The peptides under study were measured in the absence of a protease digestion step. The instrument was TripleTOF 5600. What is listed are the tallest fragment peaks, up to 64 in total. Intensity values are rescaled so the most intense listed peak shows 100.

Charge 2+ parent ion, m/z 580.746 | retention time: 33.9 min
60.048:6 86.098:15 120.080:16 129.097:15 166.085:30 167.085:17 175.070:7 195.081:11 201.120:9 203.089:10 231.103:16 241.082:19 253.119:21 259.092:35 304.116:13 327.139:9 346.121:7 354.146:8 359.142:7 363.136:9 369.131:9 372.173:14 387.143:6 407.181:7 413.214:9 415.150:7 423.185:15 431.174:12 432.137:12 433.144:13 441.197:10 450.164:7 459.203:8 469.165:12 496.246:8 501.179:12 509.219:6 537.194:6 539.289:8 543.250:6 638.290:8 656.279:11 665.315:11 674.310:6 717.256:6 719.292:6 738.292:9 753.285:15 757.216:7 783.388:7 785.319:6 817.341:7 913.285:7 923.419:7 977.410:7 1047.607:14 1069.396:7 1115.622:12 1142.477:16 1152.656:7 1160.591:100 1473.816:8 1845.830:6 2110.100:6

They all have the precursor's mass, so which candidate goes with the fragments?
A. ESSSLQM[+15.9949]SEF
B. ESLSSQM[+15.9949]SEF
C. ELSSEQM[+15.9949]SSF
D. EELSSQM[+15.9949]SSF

D, peptide EELSSQM[+15.9949]SSF.

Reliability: 99%
Labelled peaks:
259.09,b2
166.09,y1
253.12,y2
241.08,b2-H2O
120.08,F immonium
423.19,y4-CH4SO
86.10,L/I immonium
372.17,b3
656.28,b6-H2O
441.20,b4-H2O
459.20,b4
450.16,internal-SSQM[+15.9949]
674.31,b6